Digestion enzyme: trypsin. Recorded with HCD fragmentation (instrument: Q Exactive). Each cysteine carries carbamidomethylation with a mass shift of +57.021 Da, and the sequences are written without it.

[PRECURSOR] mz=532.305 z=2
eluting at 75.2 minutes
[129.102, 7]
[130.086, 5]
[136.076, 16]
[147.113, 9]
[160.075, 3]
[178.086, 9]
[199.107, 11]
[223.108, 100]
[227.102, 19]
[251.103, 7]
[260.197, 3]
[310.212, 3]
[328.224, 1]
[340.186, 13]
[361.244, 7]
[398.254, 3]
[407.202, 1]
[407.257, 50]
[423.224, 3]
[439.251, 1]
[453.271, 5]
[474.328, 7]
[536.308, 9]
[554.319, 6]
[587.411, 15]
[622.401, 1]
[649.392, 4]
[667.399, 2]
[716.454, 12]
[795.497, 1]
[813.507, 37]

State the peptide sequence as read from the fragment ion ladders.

The neutral mass of the precursor (m/z 532.305, 2+) is 1062.595 Da.

The y series goes from the C-terminus, and its starting value is water plus a proton (19.018):
y1 147.113: +128.095 = K
y2 260.197: +113.084 = L/I
y3 361.244: +101.047 = T
y4 474.328: +113.084 = L/I
y5 587.411: +113.083 = L/I
y6 716.454: +129.043 = E
y7 813.507: +97.053 = P
Gap from the last y ion to MH+: 250.10 = tentatively S + Y, order unknown

Sequence with mass gaps: [250.10]PELLTLK. L stands for leucine or isoleucine, which have the same mass.

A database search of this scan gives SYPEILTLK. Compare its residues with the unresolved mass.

250.10 Da is SY, whose residues add up to 250.095.
Its calculated mass is 1062.596 Da, and the precursor gives 1062.595.

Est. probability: 99%
Fragment matches: 129.102 is y1-H2O | 130.086 is y1-NH3 | 136.076 is Y immonium | 147.113 is y1 | 199.107 is PE-CO internal | 223.108 is a2 | 227.102 is PE internal | 251.103 is b2 | 260.197 is y2 | 310.212 is ILT-H2O internal | 328.224 is ILT internal | 340.186 is PEI internal | 361.244 is y3 | 398.254 is y7-H2O^2+ | 407.257 is y7^2+ | 453.271 is PEIL internal | 474.328 is y4 | 554.319 is PEILT internal | 587.411 is y5 | 667.399 is PEILTL internal | 716.454 is y6 | 795.497 is y7-H2O | 813.507 is y7